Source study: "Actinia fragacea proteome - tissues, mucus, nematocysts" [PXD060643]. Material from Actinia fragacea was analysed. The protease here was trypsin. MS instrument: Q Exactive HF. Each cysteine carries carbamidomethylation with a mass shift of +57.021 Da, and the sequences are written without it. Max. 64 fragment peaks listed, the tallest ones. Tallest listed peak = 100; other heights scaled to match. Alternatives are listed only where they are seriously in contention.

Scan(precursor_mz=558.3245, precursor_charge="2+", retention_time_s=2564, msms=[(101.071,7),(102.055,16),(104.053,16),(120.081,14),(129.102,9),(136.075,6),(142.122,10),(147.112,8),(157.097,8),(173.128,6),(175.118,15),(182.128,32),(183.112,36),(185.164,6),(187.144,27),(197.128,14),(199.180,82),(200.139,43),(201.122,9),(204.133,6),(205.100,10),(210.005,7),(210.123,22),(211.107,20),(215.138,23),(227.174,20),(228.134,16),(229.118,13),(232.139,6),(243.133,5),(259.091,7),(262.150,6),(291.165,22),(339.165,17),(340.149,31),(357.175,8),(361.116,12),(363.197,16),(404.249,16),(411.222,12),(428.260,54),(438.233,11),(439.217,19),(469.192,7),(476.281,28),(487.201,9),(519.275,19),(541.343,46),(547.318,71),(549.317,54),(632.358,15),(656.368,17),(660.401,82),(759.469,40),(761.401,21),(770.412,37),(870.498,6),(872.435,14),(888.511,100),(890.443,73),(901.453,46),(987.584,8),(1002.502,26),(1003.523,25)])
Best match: QVEVLALTSR
Confidence: very strong
Error: -0.2 ppm; Intensity explained: 48%; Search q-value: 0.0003; Protein match: Ornithine aminotransferase (LOC116303457, A0A6P8IRH7); Position in protein: 97-106
Assignments:
  101.071 a1
  102.055 immonium E
  175.118 y1
  187.144 int. LT-CO
  197.128 int. LT-H2O
  200.139 a2
  201.122 int. VE-CO
  210.123 b2-H2O
  211.107 b2-NH3
  215.138 int. LT
  228.134 b2
  229.118 int. VE
  262.150 y2
  339.165 b3-H2O
  340.149 b3-NH3
  357.175 b3
  363.197 y3
  438.233 b4-H2O
  439.217 b4-NH3
  476.281 y4
  547.318 y5
  549.317 precursor-H2O^2
  660.401 y6
  759.469 y7
  870.498 y8-H2O
  888.511 y8
  987.584 y9